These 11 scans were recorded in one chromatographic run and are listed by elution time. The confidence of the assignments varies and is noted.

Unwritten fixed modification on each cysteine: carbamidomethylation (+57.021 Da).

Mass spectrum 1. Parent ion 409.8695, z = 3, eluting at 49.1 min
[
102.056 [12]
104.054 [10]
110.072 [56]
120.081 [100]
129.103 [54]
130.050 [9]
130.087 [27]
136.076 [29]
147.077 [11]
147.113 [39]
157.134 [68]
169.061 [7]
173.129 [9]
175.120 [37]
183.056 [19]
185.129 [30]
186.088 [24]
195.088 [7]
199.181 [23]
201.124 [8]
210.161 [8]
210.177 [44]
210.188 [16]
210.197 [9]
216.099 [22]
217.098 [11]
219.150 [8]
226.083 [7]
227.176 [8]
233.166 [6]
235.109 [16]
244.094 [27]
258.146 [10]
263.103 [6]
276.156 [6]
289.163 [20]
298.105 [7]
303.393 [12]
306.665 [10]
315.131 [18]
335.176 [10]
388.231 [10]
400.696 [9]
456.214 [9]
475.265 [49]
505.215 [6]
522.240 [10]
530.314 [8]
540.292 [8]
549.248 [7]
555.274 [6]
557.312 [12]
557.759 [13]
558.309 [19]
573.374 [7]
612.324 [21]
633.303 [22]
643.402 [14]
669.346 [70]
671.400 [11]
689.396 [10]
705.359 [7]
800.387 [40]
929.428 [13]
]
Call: LANEMGHSVNR, probability 99%
Modifications: none; From protein: Glycerol-3-phosphate dehydrogenase (Gpo1, Q7K569); Order not shown by the fragments: none
Peak assignments: 669.346 = y6; 157.134 = a2; 110.072 = Imm-H; 475.265 = y4; 800.387 = y7; 175.120 = y1; 185.129 = b2; 612.324 = y5; 289.163 = y2; 315.131 = int. ANE; 557.759 = y10^2+; 929.428 = y8; 102.056 = Imm-E; 522.240 = y9^2+; 388.231 = y3; 306.665 = y5^2+; 335.176 = y6^2+; 104.054 = Imm-M; 400.696 = y7^2+; 456.214 = y8-H2O^2+; 549.248 = y10-NH3^2+

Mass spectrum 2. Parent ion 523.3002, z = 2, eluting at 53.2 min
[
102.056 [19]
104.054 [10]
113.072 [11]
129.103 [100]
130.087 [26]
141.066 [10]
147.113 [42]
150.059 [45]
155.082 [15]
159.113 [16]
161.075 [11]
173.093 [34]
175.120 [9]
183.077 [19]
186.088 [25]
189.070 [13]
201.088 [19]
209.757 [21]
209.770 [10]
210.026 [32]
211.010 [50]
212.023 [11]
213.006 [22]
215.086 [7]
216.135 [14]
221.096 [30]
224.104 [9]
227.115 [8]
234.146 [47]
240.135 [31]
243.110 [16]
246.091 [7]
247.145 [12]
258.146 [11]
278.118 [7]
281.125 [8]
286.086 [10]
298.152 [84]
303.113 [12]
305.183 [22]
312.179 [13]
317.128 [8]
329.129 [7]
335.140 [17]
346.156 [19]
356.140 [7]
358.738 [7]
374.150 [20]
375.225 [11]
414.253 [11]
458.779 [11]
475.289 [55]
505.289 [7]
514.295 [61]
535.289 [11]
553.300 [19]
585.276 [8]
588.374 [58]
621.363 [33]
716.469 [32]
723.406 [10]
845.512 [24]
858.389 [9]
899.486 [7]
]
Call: EAEKLGLASK, probability 99%
Modifications: none; From protein: Probable enoyl-CoA hydratase, mitochondrial (Echs1, Q7JR58); Order not shown by the fragments: G6-L7
Peak assignments: 129.103 = y1-H2O; 514.295 = precursor-H2O^2+; 588.374 = y6; 475.289 = y5; 234.146 = y2; 147.113 = y1; 173.093 = a2; 716.469 = y7; 130.087 = y1-NH3; 845.512 = y8; 305.183 = y3; 183.077 = b2-H2O; 201.088 = b2; 102.056 = a1; 553.300 = b5-H2O; 216.135 = y2-H2O; 414.253 = y8-H2O^2+; 458.779 = y9^2+; 723.406 = b7-H2O; 358.738 = y7^2+; 899.486 = b9

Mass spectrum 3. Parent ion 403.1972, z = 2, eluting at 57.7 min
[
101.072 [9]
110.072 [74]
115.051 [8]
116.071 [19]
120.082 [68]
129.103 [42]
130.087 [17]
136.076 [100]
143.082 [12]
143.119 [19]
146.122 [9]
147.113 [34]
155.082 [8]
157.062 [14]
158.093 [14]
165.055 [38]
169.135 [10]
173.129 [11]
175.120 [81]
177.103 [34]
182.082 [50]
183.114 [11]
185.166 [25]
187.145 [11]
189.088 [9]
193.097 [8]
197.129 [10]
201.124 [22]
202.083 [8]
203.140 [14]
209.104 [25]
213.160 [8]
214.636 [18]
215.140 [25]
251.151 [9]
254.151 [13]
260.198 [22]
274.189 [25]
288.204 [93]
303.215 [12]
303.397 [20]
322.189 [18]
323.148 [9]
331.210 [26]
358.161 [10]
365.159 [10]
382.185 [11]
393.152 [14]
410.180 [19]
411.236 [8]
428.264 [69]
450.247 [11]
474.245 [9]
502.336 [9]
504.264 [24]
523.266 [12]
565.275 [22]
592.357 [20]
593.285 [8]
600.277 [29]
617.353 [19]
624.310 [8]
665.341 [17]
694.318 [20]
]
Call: SNAHLTY, probability 30%; else something else, probability 70%
Peak assignments: 136.076 = Imm-Y; 110.072 = Imm-H; 182.082 = y1; 410.180 = b4; 393.152 = b4-NH3; 523.266 = b5; 382.185 = a4; 202.083 = b2; 624.310 = b6

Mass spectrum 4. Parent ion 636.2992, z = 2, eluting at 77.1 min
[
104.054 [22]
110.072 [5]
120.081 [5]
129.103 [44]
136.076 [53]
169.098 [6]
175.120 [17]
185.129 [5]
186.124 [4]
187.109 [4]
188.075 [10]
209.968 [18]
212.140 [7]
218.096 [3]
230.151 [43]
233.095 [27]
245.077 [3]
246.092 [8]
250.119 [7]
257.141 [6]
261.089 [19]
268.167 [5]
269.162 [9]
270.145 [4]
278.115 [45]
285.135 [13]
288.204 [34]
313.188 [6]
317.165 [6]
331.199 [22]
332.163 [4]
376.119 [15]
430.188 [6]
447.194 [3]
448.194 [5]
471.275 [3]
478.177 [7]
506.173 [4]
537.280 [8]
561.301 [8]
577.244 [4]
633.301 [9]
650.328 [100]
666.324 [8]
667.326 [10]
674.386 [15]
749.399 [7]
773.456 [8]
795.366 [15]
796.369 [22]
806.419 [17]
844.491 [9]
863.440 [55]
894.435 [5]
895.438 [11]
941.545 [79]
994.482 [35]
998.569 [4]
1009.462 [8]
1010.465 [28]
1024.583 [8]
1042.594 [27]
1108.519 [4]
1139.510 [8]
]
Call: YNMGGVPTNYR, probability 99%
Modifications: none; From protein: Succinate dehydrogenase [ubiquinone] flavoprotein subunit, mitochondrial (SdhA, Q94523); Order not shown by the fragments: P7-Y10
Peak assignments: 650.328 = y5; 863.440 = y8; 136.076 = Imm-Y; 278.115 = b2; 994.482 = y9; 104.054 = Imm-M; 261.089 = b2-NH3; 806.419 = y7; 175.120 = y1; 633.301 = y5-NH3; 246.092 = int. MGG; 250.119 = a2; 749.399 = y6; 506.173 = b5-NH3; 1108.519 = y10

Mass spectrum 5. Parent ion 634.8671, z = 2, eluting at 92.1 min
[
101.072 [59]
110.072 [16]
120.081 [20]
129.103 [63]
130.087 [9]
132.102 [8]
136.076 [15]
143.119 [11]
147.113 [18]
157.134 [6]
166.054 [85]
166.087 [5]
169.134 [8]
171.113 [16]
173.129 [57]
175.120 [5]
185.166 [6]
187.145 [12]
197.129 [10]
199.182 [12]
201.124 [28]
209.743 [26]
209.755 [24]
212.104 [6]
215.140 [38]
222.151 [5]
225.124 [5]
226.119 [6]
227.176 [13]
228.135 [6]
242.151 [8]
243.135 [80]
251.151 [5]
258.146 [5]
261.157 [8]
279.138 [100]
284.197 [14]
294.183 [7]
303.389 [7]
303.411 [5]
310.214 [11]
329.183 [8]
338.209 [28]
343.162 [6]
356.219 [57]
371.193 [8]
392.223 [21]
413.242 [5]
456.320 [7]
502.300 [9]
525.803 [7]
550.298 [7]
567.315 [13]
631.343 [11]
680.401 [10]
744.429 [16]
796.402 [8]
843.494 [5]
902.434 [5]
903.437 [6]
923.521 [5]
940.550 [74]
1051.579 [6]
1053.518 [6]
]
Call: SLQPVLEQINK, probability 99%
Modifications: none; From protein: 3-hydroxyisobutyryl-CoA hydrolase, mitochondrial (Hibch, Q86BP1); Order not shown by the fragments: S1-L2, Q8-I9
Peak assignments: 940.550 = y8; 129.103 = y1-H2O; 101.072 = Imm-Q; 173.129 = a2; 201.124 = b2; 147.113 = y1; 744.429 = y6; 567.315 = int. PVLEQ; 310.214 = int. PVL; 631.343 = y5; 680.401 = int. PVLEQI; 130.087 = y1-NH3; 502.300 = y4; 329.183 = b3; 261.157 = y2; 371.193 = int. LEQ; 525.803 = y9-H2O^2+; 1051.579 = y9-NH3; 923.521 = y8-NH3; 843.494 = y7

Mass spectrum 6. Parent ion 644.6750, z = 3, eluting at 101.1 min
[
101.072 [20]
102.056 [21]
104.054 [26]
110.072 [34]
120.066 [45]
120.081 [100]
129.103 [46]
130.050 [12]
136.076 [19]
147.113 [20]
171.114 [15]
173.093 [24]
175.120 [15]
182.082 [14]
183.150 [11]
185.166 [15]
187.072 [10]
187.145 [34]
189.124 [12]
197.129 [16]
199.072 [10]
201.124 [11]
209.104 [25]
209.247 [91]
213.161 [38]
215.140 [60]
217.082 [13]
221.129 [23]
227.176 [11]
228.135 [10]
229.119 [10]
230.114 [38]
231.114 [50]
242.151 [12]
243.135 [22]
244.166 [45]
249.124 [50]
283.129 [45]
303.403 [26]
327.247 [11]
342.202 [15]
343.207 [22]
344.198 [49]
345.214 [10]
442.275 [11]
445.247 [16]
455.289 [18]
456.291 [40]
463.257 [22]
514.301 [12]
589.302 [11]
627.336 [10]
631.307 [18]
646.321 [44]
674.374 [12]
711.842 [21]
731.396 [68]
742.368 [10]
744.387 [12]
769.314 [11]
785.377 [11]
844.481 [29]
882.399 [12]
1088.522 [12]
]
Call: SDKATQLSEQLGSELTPK, probability 90%
Modifications: none; From protein: Leucine-rich PPR motif-containing protein, mitochondrial (bsf, Q9VJ86); Order not shown by the fragments: S1-Q6, S8-Q10, S13-L15
Peak assignments: 731.396 = y7; 129.103 = y1-H2O; 244.166 = y2; 844.481 = y8; 102.056 = Imm-E; 101.072 = Imm-Q; 147.113 = y1; 631.307 = b6; 674.374 = y6; 744.387 = b7; 1088.522 = b10; 345.214 = y3

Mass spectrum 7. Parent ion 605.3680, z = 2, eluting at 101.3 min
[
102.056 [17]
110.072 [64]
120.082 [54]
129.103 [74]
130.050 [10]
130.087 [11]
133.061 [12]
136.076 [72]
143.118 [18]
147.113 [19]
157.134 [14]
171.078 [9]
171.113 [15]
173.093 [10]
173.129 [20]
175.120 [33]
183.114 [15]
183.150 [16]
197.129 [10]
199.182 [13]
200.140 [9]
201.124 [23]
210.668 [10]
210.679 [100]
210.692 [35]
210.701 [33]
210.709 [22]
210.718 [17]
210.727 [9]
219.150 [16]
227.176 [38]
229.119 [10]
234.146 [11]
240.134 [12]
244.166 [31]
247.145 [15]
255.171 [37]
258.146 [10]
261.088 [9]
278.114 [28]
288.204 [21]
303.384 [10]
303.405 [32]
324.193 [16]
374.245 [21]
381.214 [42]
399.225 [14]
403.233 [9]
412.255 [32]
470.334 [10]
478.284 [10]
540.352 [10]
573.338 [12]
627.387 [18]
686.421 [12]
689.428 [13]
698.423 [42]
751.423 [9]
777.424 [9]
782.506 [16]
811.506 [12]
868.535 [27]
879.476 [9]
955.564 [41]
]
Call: [Formyl]-LLSGLASKPAPK, probability 85%; else something else, probability 15%
Modifications: formylation on the N-terminus; From protein: Succinate dehydrogenase [ubiquinone] iron-sulfur subunit, mitochondrial (SdhB, P21914); Order not shown by the fragments: L1-L2, P9-A10
Peak assignments: 129.103 = y1-H2O; 698.423 = y7; 381.214 = b4-H2O; 955.564 = y10; 227.176 = a2; 255.171 = b2; 412.255 = y4; 244.166 = y2; 868.535 = y9; 147.113 = y1; 627.387 = y6; 324.193 = b3-H2O; 399.225 = b4; 811.506 = y8; 240.134 = int. LSG-H2O; 130.087 = y1-NH3; 540.352 = y5; 258.146 = int. LSG; 478.284 = y10^2+

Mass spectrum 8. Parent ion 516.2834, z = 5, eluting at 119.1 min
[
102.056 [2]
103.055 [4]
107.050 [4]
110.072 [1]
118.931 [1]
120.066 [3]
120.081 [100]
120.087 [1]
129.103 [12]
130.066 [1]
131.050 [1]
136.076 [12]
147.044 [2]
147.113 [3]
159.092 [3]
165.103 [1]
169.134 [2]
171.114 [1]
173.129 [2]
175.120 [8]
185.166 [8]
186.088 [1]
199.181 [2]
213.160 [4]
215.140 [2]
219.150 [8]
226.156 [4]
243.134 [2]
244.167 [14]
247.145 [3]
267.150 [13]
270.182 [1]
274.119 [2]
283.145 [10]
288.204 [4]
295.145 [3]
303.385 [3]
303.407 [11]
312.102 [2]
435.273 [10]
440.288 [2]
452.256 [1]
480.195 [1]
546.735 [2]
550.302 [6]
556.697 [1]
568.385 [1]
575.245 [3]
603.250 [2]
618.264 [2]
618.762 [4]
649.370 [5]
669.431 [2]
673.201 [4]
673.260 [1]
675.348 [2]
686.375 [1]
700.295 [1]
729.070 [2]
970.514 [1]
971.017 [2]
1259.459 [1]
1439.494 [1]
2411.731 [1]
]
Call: FFVLESLKDLYKGDDHTKPVPK with an M+1 precursor, probability 90%
Modifications: none; From protein: Citrate transport protein (sea, Q7KSQ0); Order not shown by the fragments: V3-H16, P19-V20
Peak assignments: 120.081 = Imm-F; 244.167 = y2; 267.150 = a2; 136.076 = Imm-Y; 129.103 = y1-H2O; 219.150 = int. FV-CO; 185.166 = int. VL-CO; 226.156 = y2-H2O; 213.160 = int. VL; 295.145 = b2; 247.145 = int. FV; 147.113 = y1; 215.140 = int. LE-CO; 243.134 = int. LE; 440.288 = y4; 102.056 = Imm-E; 669.431 = y6; 452.256 = y8-H2O^2+; 568.385 = y5; 110.072 = Imm-H

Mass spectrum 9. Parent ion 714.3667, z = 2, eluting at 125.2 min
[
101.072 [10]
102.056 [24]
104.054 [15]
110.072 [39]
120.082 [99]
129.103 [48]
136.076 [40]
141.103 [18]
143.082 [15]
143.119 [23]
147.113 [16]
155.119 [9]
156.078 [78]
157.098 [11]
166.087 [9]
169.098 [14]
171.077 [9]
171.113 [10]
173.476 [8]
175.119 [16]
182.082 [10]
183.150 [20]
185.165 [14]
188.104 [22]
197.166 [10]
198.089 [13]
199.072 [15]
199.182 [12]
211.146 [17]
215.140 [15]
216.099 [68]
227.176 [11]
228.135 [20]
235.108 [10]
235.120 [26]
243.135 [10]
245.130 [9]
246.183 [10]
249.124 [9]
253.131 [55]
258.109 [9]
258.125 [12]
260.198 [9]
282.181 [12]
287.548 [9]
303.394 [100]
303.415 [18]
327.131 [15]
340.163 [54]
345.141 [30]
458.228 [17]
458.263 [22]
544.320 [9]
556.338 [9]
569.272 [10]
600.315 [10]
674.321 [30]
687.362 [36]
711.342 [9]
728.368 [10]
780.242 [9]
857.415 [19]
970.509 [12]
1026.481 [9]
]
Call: NTELLEQFISPH, probability 99%
Modifications: none; From protein: Small ribosomal subunit protein mS40 (mRpS18B, Q9VIN9); Order not shown by the fragments: N1-T2, F8-I9
Peak assignments: 120.082 = Imm-F; 156.078 = y1; 216.099 = b2; 253.131 = y2; 340.163 = y3; 110.072 = Imm-H; 345.141 = b3; 235.120 = y2-H2O; 102.056 = Imm-E; 188.104 = a2; 857.415 = y7; 458.228 = b4; 215.140 = int. EL-CO; 327.131 = b3-H2O; 199.072 = b2-NH3; 198.089 = b2-H2O; 199.182 = int. LL-CO; 970.509 = y8; 227.176 = int. LL; 600.315 = y5; 243.135 = int. EL; 728.368 = y6; 101.072 = Imm-Q; 711.342 = y6-NH3; 258.109 = int. EQ

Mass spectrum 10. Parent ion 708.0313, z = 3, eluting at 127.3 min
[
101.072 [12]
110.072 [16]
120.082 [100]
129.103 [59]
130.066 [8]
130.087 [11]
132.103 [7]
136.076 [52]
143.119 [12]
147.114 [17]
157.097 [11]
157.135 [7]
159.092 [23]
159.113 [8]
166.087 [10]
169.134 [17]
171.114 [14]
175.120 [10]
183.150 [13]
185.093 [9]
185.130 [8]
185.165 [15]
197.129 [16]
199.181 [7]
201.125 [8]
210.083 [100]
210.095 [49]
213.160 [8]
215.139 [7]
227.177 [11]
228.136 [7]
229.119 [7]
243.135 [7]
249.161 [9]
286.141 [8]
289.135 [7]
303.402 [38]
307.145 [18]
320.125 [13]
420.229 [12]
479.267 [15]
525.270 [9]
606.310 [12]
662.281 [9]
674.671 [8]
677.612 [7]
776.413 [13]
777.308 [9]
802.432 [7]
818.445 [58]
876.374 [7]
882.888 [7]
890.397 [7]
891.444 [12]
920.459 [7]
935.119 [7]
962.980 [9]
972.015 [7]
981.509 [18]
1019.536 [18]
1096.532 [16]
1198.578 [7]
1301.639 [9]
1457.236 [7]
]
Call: VPSGQYEDILKDGIWLCK with an M+1 precursor, probability 99%
Modifications: only the fixed ones; From protein: GH21596p (Dmel\CG5023, Q9I7J0); Order not shown by the fragments: S3-D8, G13-I14
Peak assignments: 129.103 = y1-H2O; 136.076 = Imm-Y; 159.092 = Imm-W; 1019.536 = y8; 307.145 = y2; 147.114 = y1; 169.134 = a2; 197.129 = b2; 776.413 = y6; 891.444 = y7; 101.072 = Imm-Q; 420.229 = y3; 606.310 = y4; 130.087 = y1-NH3; 962.980 = y16^2+; 662.281 = int. PSGQYE; 286.141 = int. DGI; 674.671 = y17^3+; 289.135 = y2-H2O; 876.374 = b8

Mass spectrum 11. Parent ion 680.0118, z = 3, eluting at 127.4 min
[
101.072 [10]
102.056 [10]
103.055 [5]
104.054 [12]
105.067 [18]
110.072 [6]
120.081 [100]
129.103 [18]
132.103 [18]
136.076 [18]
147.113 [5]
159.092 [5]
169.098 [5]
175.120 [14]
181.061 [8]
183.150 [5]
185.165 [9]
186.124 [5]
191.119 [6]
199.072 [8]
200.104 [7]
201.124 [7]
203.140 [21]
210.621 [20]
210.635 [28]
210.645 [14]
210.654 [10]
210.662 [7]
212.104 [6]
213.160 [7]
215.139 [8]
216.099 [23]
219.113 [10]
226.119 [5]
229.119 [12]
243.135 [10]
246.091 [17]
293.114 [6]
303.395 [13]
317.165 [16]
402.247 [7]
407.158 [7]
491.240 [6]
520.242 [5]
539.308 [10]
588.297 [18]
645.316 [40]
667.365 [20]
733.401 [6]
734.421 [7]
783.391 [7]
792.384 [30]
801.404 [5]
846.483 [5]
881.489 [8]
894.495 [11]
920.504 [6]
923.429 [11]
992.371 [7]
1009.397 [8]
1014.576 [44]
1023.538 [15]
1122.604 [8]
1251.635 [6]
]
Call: LVQTEETLAQMFGPGQMR with an M+2 precursor, probability 90%
Modifications: none; Order not shown by the fragments: L1-V2, Q3-T7, L8-Q10, G15-M17
Peak assignments: 120.081 = Imm-F; 645.316 = y6; 792.384 = y7; 588.297 = y5; 175.120 = y1; 104.054 = Imm-M; 923.429 = y8; 102.056 = Imm-E; 101.072 = Imm-Q; 185.165 = a2; 213.160 = b2; 783.391 = b7-H2O; 491.240 = y4; 212.104 = int. GPG; 801.404 = b7

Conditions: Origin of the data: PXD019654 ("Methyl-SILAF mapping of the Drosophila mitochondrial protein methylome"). Organism of origin: Drosophila melanogaster. The protein sample was treated with trypsin for digestion. The spectra were recorded with HCD fragmentation.